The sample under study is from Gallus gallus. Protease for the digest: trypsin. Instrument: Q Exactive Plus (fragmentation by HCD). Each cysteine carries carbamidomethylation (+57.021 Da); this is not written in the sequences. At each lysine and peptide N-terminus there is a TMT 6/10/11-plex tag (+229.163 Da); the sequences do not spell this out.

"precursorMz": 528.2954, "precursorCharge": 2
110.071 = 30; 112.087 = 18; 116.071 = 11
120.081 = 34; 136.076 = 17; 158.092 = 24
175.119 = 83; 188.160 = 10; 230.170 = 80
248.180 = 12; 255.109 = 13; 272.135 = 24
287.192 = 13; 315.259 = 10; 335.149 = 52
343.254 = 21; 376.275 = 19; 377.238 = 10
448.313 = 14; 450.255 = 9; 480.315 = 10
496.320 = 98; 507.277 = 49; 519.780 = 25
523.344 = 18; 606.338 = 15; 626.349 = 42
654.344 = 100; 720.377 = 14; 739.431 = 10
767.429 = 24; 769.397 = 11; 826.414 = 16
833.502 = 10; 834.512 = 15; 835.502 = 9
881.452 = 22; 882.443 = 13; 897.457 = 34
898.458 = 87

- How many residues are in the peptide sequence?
  Residue count: 7.

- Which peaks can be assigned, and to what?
  112.087 -> immonium R-NH3, 120.081 -> immonium F, 136.076 -> immonium Y, 158.092 -> y1-NH3, 175.119 -> y1, 230.170 -> tag ion, 272.135 -> y2-NH3, 287.192 -> b1, 450.255 -> b2, 507.277 -> b3, 519.780 -> parent-NH3²⁺, 606.338 -> y5, 626.349 -> a4, 654.344 -> b4, 739.431 -> a5, 767.429 -> b5, 769.397 -> y6

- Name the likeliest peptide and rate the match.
  GYGFINR, high